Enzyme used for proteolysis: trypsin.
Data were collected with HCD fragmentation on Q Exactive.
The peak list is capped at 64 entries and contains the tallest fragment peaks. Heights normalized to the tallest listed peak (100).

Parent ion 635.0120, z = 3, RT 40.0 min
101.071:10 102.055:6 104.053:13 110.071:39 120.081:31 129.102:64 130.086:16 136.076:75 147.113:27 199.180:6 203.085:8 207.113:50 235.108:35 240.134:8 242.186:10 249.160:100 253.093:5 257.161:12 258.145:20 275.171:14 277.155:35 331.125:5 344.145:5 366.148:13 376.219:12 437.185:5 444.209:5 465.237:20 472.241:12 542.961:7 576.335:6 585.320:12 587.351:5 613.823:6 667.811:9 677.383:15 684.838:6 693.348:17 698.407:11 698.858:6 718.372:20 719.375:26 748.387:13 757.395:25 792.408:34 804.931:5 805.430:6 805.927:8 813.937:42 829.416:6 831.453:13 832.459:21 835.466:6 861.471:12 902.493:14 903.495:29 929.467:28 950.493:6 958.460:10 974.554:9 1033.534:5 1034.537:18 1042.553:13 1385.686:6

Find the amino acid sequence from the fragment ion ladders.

The precursor has m/z 635.0120 and charge 3+, which gives a neutral mass of 1902.014 Da.

With water plus a proton (19.018) as the starting point, the y ladder from the C-terminus reads:
y1 147.113: +128.095 = K
y2 275.171: +128.058 = Q
y3 376.219: +101.048 = T
y5 576.335: +200.116 = possibly L/I + S, or T + V (order not shown)
y6 677.383: +101.048 = T
y7 792.408: +115.025 = D
y8 929.467: +137.059 = H
y9 1042.553: +113.086 = L/I
y ion 1385.686: +343.133 = residues not identified by this step
MH+ - last y ion: 517.34 = residues not identified by this step

b ladder (N-terminus first), start = proton (1.007):
b2 277.155: +276.148 = possibly L/I + Y (order not shown)
b ion 748.387: +471.232 = residues not identified by this step
b ion 861.471: +113.084 = L/I
b ion 974.554: +113.083 = L/I

Between the cleavages of b 277.155 and y 1385.686, by the precursor mass: 241.19 = possibly K + L/I (order not shown)
Between the cleavages of b 748.387 and y 1385.686, by the precursor mass: 230.04 = perhaps D + D

Partial sequence: <gap 276.148><gap 241.19><gap 230.04>LLHDT<gap 200.116>TQK. L stands for leucine or isoleucine, which have the same mass.

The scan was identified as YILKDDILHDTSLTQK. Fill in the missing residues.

276.148: YI, 276.147 by calculation
241.19: LK, 241.179 by calculation
230.04: DD, 230.054 by calculation
200.116: SL, 200.116 by calculation
The peptide's calculated mass is 1902.010 Da.

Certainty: 99%
Assigned peaks: 101.071 = immonium Q | 110.071 = immonium H | 129.102 = y1-H2O | 130.086 = y1-NH3 | 136.076 = immonium Y | 147.113 = y1 | 242.186 = internal LK | 249.160 = a2 | 253.093 = internal HD | 257.161 = y2-H2O | 258.145 = y2-NH3 | 275.171 = y2 | 277.155 = b2 | 344.145 = internal DDI | 376.219 = y3 | 465.237 = y8++ | 472.241 = internal LKDD | 542.961 = y14+++ | 576.335 = y5 | 613.823 = b10++ | 677.383 = y6 | 684.838 = y12-NH3++ | 693.348 = y12++ | 698.858 = b12-H2O++ | 748.387 = b6 | 757.395 = y13++ | 792.408 = y7 | 804.931 = y14-H2O++ | 805.430 = y14-NH3++ | 805.927 = b14-H2O++ | 813.937 = y14++ | 861.471 = b7 | 929.467 = y8 | 974.554 = b8 | 1042.553 = y9 | 1385.686 = y12
Apparently also in the isolation window: SFMALSQDIQK [z=2] - 235.108 = b2 | 366.148 = b3 | 437.185 = b4 | 718.372 = y6 | 831.453 = y7 | 902.493 = y8 | 1033.534 = y9